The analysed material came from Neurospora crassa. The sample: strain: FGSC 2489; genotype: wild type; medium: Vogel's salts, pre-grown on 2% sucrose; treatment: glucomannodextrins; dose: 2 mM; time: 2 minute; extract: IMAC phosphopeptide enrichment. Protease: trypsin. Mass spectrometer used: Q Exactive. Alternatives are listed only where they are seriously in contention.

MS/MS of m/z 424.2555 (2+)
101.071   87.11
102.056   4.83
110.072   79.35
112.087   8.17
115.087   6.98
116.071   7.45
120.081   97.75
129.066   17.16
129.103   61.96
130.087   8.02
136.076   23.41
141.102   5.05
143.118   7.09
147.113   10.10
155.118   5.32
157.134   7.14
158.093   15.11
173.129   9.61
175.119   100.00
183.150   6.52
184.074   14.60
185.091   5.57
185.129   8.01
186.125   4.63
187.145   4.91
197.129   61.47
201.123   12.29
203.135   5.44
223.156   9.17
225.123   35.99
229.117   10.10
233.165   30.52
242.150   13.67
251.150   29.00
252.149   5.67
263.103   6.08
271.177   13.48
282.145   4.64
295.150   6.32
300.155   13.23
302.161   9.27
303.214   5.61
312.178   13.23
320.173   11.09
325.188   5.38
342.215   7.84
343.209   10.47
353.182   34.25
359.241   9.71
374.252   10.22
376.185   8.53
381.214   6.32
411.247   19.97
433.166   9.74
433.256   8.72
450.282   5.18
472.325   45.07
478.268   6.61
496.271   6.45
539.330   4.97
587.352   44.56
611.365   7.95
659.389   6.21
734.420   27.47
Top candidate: IFDLAIR
Confidence in the match: very high, 99%
Other possibilities: none
Mods: none | Formula: C40H66N10O10 | Precursor mass error: +0.1 ppm | Share of listed intensity explained: 35% | Backbone bonds with an ion: 5 of 6 | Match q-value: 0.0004 | Protein match: 5-oxoprolinase (NCU04569, V5INS7) | Protein positions: 119-125 | Order taken from the database: A5-I6
Peaks accounted for:
  112.09 Imm-R-NH3
  120.08 Imm-F
  158.09 y1-NH3
  175.12 y1
  233.17 a2
  271.18 y2-NH3
  300.16 int DLA
  342.22 y3-NH3
  359.24 y3
  376.19 b3
  472.33 y4
  587.35 y5
  734.42 y6